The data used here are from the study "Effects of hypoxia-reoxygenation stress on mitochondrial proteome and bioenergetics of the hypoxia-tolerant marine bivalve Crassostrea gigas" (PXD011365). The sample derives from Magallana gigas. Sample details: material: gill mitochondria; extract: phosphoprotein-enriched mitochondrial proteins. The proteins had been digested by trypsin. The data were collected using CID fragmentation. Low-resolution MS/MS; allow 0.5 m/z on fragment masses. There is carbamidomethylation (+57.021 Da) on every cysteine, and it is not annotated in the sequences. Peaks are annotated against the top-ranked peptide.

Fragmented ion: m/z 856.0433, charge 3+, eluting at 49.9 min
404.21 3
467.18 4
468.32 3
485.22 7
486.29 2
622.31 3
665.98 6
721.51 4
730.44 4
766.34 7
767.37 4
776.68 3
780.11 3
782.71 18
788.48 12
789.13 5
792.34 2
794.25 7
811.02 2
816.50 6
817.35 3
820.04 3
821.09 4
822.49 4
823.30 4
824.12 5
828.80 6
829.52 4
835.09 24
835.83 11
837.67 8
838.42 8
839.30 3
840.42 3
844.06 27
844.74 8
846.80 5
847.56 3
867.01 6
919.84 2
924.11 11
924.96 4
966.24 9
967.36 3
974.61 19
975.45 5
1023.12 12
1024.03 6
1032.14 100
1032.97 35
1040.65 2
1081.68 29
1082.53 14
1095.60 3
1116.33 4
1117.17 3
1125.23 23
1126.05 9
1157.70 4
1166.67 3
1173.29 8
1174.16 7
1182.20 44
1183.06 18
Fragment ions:
m/z 622.31: y(6)
m/z 794.25: y(8) +GD
m/z 966.24: y(10) +GD
m/z 665.98: y(13)^2+ +NHI
m/z 730.44: y(14)^2+ +E
m/z 867.01: y(17)^2+ +SSV
m/z 924.11: y(18)^2+ +N
m/z 974.61: y(19)^2+ +T
m/z 1032.14: y(20)^2+ +D
m/z 1081.68: y(21)^2+ +V
m/z 1125.23: y(22)^2+ +S
m/z 1182.20: y(23)^2+ +N
m/z 788.48: y(23)^3+
m/z 404.21: b(4)
m/z 1166.67: b(23)^2+
m/z 1023.12: y(20)-H2O^2+
m/z 485.22: b(5)-H2O
m/z 967.36: y(10) M+1
Proposed sequence: TTNSVDTNSSVENHIGDGDSSVDSK with an M+1 precursor
P(correct): 90%
Modified residues: none
Protein: Protein lap4 (CGI_10025025, K1QIL3)
Taxon: Magallana gigas
Observed mass: 2565.108 Da (M+1 peak)
Residues whose order the peaks leave open: S9-V11, N13-I15, G16-D17, G18-D19, S20-D23, S24-K25